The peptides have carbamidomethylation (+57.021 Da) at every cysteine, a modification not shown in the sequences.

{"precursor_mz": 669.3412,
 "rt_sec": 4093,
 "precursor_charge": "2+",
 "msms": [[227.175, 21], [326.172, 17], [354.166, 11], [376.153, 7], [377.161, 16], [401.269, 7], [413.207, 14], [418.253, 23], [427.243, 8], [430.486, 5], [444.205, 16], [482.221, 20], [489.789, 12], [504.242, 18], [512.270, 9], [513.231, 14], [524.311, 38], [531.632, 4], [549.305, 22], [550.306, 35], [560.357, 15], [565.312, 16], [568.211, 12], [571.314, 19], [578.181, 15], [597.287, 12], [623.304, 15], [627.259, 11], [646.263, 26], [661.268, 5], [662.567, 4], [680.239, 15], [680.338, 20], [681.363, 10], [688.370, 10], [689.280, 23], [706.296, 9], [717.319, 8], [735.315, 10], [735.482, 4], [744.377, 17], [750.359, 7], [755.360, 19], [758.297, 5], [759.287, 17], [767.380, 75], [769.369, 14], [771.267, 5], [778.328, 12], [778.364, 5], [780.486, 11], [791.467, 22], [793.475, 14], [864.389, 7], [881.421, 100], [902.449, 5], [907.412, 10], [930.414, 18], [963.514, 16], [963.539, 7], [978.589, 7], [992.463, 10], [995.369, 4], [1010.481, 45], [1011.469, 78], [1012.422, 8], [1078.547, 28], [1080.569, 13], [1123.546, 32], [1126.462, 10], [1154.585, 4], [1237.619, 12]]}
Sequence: TLLENSMMSLAK (almost certain)
PTMs: none
Elemental formula: C56H100N14O19S2
Matched intensity: 25%
Precursor neutral mass: 1336.668 Da
Order taken from the database: T1-L2, L3-E4, M8-K12
Marked peaks: 881.421 (y8), 767.380 (y7), 1123.546 (y10), 549.305 (y5), 680.338 (y6), 571.314 (b5), 444.205 (internal LENS), 992.463 (y9-H2O), 750.359 (y7-NH3), 864.389 (y8-NH3)

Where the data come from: The sample was obtained from Flavobacterium johnsoniae. Experimental condition: medium: CYE medium. The proteins had been digested by trypsin. The peptides were measured on timsTOF Pro.